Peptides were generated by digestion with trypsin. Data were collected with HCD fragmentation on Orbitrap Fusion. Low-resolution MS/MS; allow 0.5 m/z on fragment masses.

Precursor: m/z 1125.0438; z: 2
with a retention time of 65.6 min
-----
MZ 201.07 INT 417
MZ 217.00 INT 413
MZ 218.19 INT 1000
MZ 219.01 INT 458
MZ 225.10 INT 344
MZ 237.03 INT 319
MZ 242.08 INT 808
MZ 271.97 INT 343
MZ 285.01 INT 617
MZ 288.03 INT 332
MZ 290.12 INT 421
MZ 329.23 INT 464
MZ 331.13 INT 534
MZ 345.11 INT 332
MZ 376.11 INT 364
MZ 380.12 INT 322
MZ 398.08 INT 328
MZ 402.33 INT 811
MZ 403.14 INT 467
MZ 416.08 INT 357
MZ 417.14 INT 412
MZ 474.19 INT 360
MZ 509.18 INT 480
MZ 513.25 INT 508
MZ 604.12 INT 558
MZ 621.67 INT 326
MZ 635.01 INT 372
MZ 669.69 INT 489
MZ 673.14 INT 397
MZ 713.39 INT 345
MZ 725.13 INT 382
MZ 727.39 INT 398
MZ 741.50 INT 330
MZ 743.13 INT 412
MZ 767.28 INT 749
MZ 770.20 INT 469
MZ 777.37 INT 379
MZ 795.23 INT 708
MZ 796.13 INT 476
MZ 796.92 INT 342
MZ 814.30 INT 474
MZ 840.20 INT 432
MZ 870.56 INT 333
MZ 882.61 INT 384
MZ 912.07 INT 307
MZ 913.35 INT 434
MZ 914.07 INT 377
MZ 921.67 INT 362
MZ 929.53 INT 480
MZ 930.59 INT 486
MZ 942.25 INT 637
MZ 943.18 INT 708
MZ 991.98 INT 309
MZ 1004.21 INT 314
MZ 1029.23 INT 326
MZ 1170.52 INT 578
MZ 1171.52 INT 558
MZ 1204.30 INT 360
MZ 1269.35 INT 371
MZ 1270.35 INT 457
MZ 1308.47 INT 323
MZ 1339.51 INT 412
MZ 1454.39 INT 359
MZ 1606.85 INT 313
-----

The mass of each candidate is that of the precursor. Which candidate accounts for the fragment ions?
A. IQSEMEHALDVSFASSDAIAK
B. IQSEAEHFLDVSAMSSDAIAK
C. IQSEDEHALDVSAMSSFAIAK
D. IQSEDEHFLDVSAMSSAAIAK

B, i.e. IQSEAEHFLDVSAMSSDAIAK. How many b and y ions match? 7 for A, 15 for B, 7 for C and 6 for D.

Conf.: 0.99
Identified fragments:
y2: 218.19
b2-NH3: 225.10
b2: 242.08
b3: 329.23
y3: 331.13
y4: 402.33
y6: 604.12
b7-H2O: 777.37
b7: 795.23
b8: 942.25
b10: 1170.52
b11: 1269.35